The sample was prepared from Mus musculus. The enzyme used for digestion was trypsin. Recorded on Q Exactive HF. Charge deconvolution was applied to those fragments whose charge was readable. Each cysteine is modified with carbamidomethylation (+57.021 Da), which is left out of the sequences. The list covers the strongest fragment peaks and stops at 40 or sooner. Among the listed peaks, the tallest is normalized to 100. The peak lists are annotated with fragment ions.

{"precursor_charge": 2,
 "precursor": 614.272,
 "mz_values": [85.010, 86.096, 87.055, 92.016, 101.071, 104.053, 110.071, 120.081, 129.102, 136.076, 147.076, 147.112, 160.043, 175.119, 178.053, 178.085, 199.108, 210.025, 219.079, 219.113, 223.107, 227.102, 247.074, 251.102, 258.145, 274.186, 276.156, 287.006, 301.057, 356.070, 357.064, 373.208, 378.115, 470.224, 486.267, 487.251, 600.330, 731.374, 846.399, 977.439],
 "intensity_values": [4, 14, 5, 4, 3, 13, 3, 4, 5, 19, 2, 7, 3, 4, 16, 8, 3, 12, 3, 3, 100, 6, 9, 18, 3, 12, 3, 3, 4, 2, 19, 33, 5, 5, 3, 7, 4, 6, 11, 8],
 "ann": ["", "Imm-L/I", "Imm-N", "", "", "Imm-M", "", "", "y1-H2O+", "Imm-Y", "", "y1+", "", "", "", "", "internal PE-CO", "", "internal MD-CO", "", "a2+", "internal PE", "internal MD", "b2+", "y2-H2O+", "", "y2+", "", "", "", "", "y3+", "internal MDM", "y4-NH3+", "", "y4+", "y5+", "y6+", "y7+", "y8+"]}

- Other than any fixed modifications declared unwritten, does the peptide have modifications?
  No, there is none to report.

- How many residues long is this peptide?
  10 residues.

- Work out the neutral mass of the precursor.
  Neutral mass: 1226.529 Da; formula: (m/z − 1.00728) × 2.

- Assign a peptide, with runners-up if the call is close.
  SYMDMLNPEK (confidence 0.99)

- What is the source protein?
  Espin (Espn, Q9ET47), residues 409 to 418 (shared; other genes: 1).

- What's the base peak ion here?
  m/z 223.107 = a2+; the first 2 residues (SY), charge 1+, minus CO.